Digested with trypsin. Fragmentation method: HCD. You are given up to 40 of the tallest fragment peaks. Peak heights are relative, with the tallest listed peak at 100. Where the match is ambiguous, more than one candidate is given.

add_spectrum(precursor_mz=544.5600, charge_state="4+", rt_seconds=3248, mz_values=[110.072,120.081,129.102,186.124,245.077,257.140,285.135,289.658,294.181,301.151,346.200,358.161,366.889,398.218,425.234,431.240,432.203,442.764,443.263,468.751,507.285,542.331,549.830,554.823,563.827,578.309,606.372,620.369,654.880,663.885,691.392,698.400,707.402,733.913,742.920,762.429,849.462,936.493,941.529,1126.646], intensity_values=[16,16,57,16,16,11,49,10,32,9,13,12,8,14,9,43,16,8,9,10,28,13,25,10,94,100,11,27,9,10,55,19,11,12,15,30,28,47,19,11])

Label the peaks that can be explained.
294.181 y2 +FK; 431.240 y3 +H; 578.309 y4 +F; 289.658 y4++; 691.392 y5 +I; 346.200 y5++; 762.429 y6 +A; 849.462 y7 +S; 425.234 y7++; 936.493 y8 +S; 468.751 y8++; 186.124 b2 +GK; 301.151 b3 +D; 542.331 b5 +KL; 442.764 b8++ +KVD; 507.285 b9++ +E; 1126.646 b10 +L; 563.827 b10++; 620.369 b11++ +I; 663.885 b12++ +S; 707.402 b13++ +S; 742.920 b14++ +A; 941.529 b17++ +IFH; 129.102 y1-H2O; 554.823 b10-H2O++; 654.880 b12-H2O++; 698.400 b13-H2O++; 733.913 b14-H2O++; 245.077 internal DE; 257.140 internal FH-CO; 285.135 internal FH; 358.161 internal DEL; 398.218 internal IFH; 432.203 internal FHF; 110.072 immonium H; 120.081 immonium F; 443.263 b8++ 13C

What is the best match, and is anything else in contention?
GKDKLKVDELISSAIFHFK (almost certain, 99%)

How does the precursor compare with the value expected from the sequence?
The calculated m/z equals 544.5598; accordingly, the error equals +0.4 ppm.

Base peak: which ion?
For m/z 578.309, the assignment is y4: the last 4 residues (FHFK), charge 1+.

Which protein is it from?
Interferon-induced protein with tetratricopeptide repeats 5 (IFIT5, Q13325), residues 310 to 328.

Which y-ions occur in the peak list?
y2, y3, y4, y5, y6, y7 and y8.